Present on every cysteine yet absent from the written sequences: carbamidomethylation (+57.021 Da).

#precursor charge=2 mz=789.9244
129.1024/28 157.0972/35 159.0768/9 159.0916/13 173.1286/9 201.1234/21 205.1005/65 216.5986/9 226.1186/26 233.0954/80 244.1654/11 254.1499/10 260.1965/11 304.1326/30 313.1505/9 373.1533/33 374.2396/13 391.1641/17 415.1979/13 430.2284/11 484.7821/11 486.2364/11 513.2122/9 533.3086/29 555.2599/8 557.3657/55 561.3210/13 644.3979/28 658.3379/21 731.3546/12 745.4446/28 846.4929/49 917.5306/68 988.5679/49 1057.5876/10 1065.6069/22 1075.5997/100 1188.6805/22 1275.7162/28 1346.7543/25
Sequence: TMASLSAATTSPSLLK, probability 99%
Modifications: none
Elemental formula: C67H119N17O24S
Error: +0.5 ppm
Backbone bonds with an ion: 11 of 15
From protein: U3 small nucleolar RNA-associated protein 10 (A0A0F7SYG8)
Measured neutral mass: 1577.834 Da
Ions assigned:
y1-H2O: 129.1024
internal AS: 159.0768
internal SL-CO: 173.1286
internal SL: 201.1234
a2: 205.1005
b2: 233.0954
y2: 260.1965
b3: 304.1326
b4-H2O: 373.1533
b4: 391.1641
b5-H2O: 486.2364
y5: 557.3657
y6: 644.3979
y7: 745.4446
y8: 846.4929
y9: 917.5306
y10: 988.5679
y11-H2O: 1057.5876
y11: 1075.5997
y12: 1188.6805
y13: 1275.7162
y14: 1346.7543

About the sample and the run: Derived from Phaffia rhodozyma. Digestion: trypsin. Spectra were recorded on Q Exactive HF-X using HCD fragmentation.